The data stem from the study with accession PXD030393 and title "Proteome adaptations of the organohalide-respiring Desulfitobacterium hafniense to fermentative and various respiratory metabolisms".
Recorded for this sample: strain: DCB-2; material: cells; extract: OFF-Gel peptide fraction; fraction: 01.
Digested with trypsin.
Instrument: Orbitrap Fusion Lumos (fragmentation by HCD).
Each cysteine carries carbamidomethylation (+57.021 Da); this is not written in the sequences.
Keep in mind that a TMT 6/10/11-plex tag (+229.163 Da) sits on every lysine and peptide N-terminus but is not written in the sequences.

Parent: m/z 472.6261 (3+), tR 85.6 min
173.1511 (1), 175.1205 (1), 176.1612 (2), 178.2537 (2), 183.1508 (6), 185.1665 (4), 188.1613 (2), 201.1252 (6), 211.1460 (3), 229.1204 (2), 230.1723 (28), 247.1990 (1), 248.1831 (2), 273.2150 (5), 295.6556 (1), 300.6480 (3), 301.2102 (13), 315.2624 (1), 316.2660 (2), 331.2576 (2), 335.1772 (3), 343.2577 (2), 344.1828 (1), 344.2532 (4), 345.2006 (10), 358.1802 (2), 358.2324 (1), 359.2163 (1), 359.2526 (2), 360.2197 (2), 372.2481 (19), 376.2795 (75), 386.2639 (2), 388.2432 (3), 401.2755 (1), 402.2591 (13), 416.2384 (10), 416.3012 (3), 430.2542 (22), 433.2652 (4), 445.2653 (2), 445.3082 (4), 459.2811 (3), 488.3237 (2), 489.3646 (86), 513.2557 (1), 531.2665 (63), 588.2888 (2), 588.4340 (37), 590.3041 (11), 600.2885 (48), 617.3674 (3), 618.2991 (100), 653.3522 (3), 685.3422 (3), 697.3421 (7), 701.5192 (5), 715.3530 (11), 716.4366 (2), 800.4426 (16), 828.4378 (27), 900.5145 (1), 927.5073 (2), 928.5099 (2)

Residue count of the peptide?
Number of residues: 9.

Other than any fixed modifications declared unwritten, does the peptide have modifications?
No, none to report.

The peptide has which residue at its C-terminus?
K, that is, lysine.

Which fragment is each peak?
183.1508 internal PL-CO, 211.1460 internal PL, 230.1723 intact tag, 345.2006 b1, 359.2526 y1-NH3, 376.2795 y1, 388.2432 a2, 416.2384 b2, 489.3646 y2, 513.2557 b3-H2O, 531.2665 b3, 588.4340 y3, 590.3041 a4, 600.2885 b4-H2O, 618.2991 b4, 697.3421 b5-H2O, 701.5192 y4, 715.3530 b5, 800.4426 a6, 828.4378 b6, 927.5073 b7

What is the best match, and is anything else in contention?
DADSPLVLK [0.99]

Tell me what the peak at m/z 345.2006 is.
At m/z 345.2006 the ion is b1, which denotes the first residue (D), charge 1+.

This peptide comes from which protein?
Tryptophanase (tnaA, Q24Q61), residues 278 to 286.

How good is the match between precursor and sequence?
Theory gives m/z 472.6219; the error is then +9.0 ppm.